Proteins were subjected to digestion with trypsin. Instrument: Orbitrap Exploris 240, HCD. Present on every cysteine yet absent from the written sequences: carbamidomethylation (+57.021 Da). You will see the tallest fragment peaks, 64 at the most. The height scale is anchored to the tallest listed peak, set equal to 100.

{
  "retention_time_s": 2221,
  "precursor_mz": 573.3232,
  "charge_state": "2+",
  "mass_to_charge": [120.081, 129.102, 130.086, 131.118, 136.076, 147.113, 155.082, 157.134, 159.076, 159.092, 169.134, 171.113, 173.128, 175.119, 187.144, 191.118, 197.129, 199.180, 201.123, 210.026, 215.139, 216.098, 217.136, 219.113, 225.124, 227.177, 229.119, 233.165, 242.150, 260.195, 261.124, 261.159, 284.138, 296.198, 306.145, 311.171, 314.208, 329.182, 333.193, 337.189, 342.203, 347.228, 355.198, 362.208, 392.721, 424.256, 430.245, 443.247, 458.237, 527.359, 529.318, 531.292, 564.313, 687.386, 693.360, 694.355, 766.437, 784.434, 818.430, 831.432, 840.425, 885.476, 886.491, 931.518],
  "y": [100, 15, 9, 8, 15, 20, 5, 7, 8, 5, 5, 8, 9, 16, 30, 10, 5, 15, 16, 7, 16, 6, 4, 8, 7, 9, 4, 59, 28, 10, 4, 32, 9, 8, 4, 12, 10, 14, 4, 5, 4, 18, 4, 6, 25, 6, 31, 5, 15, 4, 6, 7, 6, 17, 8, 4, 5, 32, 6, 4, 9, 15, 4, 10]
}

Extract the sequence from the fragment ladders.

With a charge of 2+, the precursor at m/z 573.3232 amounts to 1144.632 Da as a neutral molecule.

Starting from water plus a proton (19.018), the y series reads from the C-terminus:
y1 147.113: +128.095 = K
y2 333.193: +186.080 = W
y3 430.245: +97.052 = P
y4 531.292: +101.047 = T
y? 687.386: +156.094 = perhaps R, or G + V (order unknown)
y? 784.434: +97.048 = P
y? 885.476: +101.042 = T
Mass difference, last y ion to MH+: 260.16 = perhaps F + L/I (order unknown)

The b series is read from the N-terminus and starts from a proton (1.007):
b2 261.159: +260.152 = perhaps F + L/I (order unknown)
b3 362.208: +101.049 = T

Sequence with mass gaps: {260.152}TP{156.094}TPWK.

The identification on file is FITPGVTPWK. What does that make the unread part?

260.152 = FI (calculated 260.152)
156.094 = GV (calculated 156.090)
Total: 1144.628 Da calculated, 1144.632 Da from the precursor.

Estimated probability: 99%
What each peak is:
mz,ion
120.08,immonium F
233.17,a2
261.16,b2
784.43,y7
430.25,y3
187.14,internal IT-CO
392.72,y7^2
147.11,y1
687.39,y6
201.12,internal VT
215.14,internal IT
885.48,y8
129.10,y1-H2O
130.09,y1-NH3
173.13,internal VT-CO
284.14,internal PW
531.29,y4
564.31,precursor-H2O^2
362.21,b3
159.09,immonium W
155.08,internal PG
197.13,internal IT-H2O
443.25,y8^2
333.19,y2
355.20,internal TPGV